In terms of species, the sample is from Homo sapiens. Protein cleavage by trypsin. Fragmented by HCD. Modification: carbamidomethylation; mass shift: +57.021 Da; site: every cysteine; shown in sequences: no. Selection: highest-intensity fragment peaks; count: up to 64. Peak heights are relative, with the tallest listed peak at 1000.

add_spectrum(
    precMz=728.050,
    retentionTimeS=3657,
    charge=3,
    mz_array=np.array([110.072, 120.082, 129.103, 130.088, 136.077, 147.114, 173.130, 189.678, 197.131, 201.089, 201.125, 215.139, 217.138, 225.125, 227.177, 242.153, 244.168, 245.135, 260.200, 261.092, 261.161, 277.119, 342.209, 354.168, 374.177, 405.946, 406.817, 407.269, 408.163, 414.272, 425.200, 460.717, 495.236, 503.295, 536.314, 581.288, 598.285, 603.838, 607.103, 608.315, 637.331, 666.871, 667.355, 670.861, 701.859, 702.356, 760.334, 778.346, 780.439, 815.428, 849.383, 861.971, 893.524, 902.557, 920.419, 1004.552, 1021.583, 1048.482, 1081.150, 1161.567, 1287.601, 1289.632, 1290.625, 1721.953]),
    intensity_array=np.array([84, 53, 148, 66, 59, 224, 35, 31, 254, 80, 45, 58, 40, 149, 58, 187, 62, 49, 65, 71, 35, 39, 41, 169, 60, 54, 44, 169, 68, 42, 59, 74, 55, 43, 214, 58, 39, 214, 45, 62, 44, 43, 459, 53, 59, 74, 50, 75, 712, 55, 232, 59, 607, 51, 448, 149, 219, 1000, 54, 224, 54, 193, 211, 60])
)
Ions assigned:
y1 147.114
y2 260.200
y3 407.269
y4 536.314
y5 667.355
y6 780.439
y7 893.524
y8 1021.583
b2 225.125
b3 354.168
b7 778.346
b8 849.383
b9 920.419
b9++ 460.717
b10 1048.482
b11 1161.567
b11++ 581.288
b12 1289.632
b13++ 701.859
y1-H2O 129.103
y1-NH3 130.088
y8-NH3 1004.552
b7-H2O 760.334
a2 197.131
internal EA 201.089
internal LM-CO 217.138
internal IL 227.177
internal QL 242.153
internal LM 245.135
internal ME 261.092
internal FL 261.161
internal EF 277.119
internal LME 374.177
internal MEF 408.163
imm(H) 110.072
imm(F) 120.082
b13++ iso1 702.356
b12 iso1 1290.625
Call: (pyro)-QLEAESHAAQLQILMEFLK 99%
Bonds covered: 14 of 18
Observed mass: 2181.128 Da
Order taken from the database: Q1-L2, A4-H7